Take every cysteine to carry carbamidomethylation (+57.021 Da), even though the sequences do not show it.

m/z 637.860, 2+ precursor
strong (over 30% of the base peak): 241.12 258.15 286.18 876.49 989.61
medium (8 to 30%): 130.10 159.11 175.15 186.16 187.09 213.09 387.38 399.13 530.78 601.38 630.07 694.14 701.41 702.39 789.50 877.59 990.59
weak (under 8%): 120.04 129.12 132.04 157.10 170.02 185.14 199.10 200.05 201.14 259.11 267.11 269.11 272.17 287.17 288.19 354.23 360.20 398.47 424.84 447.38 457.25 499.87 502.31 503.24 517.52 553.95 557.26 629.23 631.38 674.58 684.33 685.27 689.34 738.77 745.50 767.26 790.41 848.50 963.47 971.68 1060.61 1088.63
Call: WVLSSTVDVLR, probability 0.99
Modifications: none
Formula: C58H95N15O17
Calculated mass: 1273.7030 Da
Bond coverage: 10 of 10
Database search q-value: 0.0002
Stretches of unproven order: none
Explained peaks:
- y1-H2O, 157.10
- y1, 175.15
- a2, 258.15
- b2, 286.18
- y2, 288.19
- y3, 387.38
- b3, 399.13
- y4, 502.31
- y5, 601.38
- y6-H2O, 684.33
- y6, 702.39
- y7, 789.50
- y7 isotope, 790.41
- y8, 876.49
- y8 isotope, 877.59
- y9, 989.61
- y9 isotope, 990.59
- y10, 1088.63

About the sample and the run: Species listed for the study: Rhizobium sp. Leaf68 and Sphingomonas sp. Leaf257. Two leaf commensal bacteria, Sphingomonas Leaf257 and Rhizobium Leaf68, were recovered from Arabidopsis phyllosphere after mono- or co-colonization and their proteomes compared. Growth on agar served as a reference to in planta conditions. The aim was to test whether co-occurrence shifts proteome allocation. enzyme=trypsin. Instrument = Orbitrap Fusion; fragmentation = HCD. MS2 resolution: low (0.5 m/z tolerance).